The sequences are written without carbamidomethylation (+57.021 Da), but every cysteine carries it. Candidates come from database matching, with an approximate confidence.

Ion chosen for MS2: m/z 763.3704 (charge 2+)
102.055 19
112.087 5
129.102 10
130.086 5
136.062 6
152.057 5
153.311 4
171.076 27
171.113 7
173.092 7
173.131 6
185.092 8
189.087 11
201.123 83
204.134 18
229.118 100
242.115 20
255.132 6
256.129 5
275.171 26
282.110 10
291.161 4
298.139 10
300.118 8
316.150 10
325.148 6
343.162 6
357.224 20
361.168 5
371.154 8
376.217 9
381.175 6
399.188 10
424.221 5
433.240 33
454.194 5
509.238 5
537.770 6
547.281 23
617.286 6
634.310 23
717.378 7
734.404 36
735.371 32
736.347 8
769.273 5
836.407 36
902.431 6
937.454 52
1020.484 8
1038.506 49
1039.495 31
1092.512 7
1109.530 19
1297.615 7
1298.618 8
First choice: VESTATTTTSNGTAGK [0.99]
Calculated monoisotopic mass: 1524.7267 Da | Error: -0.3 ppm | Bond coverage: 12 of 15 | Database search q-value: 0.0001 | Observed mass: 1524.726 Da | Order taken from the database: V1-E2, G15-K16
What each peak is:
* 229.118 = b2
* 201.123 = a2
* 937.454 = y10
* 1038.506 = y11
* 836.407 = y9
* 433.240 = y5
* 171.076 = int ST-H2O
* 275.171 = y3
* 547.281 = y6
* 634.310 = y7
* 1109.530 = y12
* 102.055 = imm. E
* 204.134 = y2
* 189.087 = int ST
* 399.188 = b4-H2O
* 298.139 = b3-H2O
* 129.102 = y1-H2O
* 316.150 = b3
* 376.217 = y4
* 1298.618 = y14+i
* 1020.484 = y11-H2O
* 1297.615 = y14
* 173.092 = int TA
* 1092.512 = y12-NH3
* 617.286 = y7-NH3
* 130.086 = y1-NH3
* 361.168 = int STAT

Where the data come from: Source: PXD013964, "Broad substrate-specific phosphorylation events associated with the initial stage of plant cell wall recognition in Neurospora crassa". Organism(s): Neurospora crassa. Experimental condition: strain: FGSC 2489; genotype: wild type; medium: Vogel's salts, pre-grown on 2% sucrose; treatment: glucomannodextrins; dose: 2 mM; time: 2 minute. Protease used: trypsin. The peptides were measured on Q Exactive.